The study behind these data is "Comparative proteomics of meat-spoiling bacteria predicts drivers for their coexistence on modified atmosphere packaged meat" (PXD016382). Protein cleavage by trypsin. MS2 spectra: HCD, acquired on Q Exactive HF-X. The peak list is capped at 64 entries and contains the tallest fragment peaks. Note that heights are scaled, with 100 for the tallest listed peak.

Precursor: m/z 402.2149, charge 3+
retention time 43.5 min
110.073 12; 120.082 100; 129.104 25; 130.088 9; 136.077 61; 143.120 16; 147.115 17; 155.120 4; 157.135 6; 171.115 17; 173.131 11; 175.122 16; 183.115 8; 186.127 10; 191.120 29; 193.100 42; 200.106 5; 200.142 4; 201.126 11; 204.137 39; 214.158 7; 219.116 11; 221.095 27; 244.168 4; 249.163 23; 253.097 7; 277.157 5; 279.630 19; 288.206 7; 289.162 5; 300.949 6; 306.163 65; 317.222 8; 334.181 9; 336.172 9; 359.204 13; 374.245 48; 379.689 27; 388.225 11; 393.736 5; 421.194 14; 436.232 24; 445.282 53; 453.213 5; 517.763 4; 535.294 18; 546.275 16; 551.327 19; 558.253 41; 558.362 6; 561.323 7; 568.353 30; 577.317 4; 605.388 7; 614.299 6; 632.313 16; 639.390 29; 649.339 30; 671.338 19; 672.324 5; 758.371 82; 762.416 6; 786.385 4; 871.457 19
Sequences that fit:
- LGYISIHDMR: 99%
Modifications: none | Formula: C53H85N15O15S | Calculated mass: 1203.6070 Da | Precursor error: +13.1 ppm | Share of listed intensity explained: 39% | Bonds covered: 9 of 9 | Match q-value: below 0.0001
Labelled peaks: {"175.122": "y_1", "306.163": "y_2", "421.194": "y_3", "558.253": "y_4", "279.630": "y_4²⁺", "671.338": "y_5", "336.172": "y_5²⁺", "758.371": "y_6", "379.689": "y_6²⁺", "871.457": "y_7", "436.232": "y_7²⁺", "517.763": "y_8²⁺", "546.275": "y_9²⁺", "171.115": "b_2", "334.181": "b_3", "143.120": "a_2", "453.213": "SIHD internal", "110.073": "imm H", "136.077": "imm Y"}
Apparently also in the isolation window: KTTGFNIAGLGK/3 at m/z 402.90, with y_1 147.115, y_2 204.137, y_3 317.222, y_4 374.245, b_4 388.225, y_5 445.282, b_5 535.294, b_6 649.339